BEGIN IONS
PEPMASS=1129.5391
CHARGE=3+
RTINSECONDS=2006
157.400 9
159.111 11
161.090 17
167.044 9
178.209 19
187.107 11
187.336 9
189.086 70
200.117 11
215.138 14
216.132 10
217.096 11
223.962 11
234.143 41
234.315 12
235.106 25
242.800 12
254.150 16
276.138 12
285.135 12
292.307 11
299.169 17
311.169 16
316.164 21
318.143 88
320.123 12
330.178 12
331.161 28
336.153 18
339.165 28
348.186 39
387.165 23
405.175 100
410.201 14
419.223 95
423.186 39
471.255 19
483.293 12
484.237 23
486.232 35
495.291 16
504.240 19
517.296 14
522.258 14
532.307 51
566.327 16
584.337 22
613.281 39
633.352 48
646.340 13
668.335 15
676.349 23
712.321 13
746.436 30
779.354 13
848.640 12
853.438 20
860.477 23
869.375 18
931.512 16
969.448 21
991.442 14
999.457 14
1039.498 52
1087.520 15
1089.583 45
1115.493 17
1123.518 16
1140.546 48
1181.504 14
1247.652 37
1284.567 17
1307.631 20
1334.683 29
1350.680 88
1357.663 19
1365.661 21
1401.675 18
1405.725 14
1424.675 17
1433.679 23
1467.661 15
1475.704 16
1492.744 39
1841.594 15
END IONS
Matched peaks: internal-SV-CO = 159.111, a2 = 161.090, internal-SV = 187.107, b2 = 189.086, internal-TL = 215.138, y2-H2O = 216.132, internal-FS-H2O = 217.096, y2 = 234.143, internal-FS = 235.106, internal-M[+15.9949]K = 276.138, internal-ANL = 299.169, b3-H2O = 318.143, y3-H2O = 330.178, y3-NH3 = 331.161, b3 = 336.153, y3 = 348.186, b4-H2O = 405.175, y4 = 419.223, b4 = 423.186, b5-H2O = 504.240, b5 = 522.258, y5 = 532.307, y6 = 633.352, y7 = 746.436, y8 = 860.477, y9 = 931.512, b18(2+) = 991.442, y11 = 1089.583, y13 = 1247.652, y14 = 1334.683, y15 = 1405.725, y28-NH3(2+) = 1424.675, y16 = 1492.744
Proposed sequence: STFSVAGTSTLHDWEM[+15.9949]KSASGTGTANLTIANSK
Est. probability: 99%
Modifications: oxidation on M16 | Chemical formula: C143H228N40O53S | Theoretical neutral mass: 3385.6096 Da | Precursor error: -4.2 ppm | Backbone bonds with an ion: 17 of 32 | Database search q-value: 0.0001 | From protein: Lipid/polyisoprenoid-binding YceI-like domain-containing protein (Fjoh_1780, A5FJ04) | Position in protein: 37-69 | Protein's organism: Flavobacterium johnsoniae | Precursor neutral mass: 3385.595 Da | Residues the ladder does not order: S1-T2, A6-K17, G21-T22, G23-T24, S32-K33

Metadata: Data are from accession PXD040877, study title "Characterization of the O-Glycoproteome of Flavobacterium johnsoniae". The sample was taken from Flavobacterium johnsoniae UW101. The sample: strain: UW101; material: soluble fraction; extract: SDS-PAGE gel bands, trypsin digest. The peptides result from digestion with trypsin. Instrument of acquisition: Orbitrap Fusion Lumos.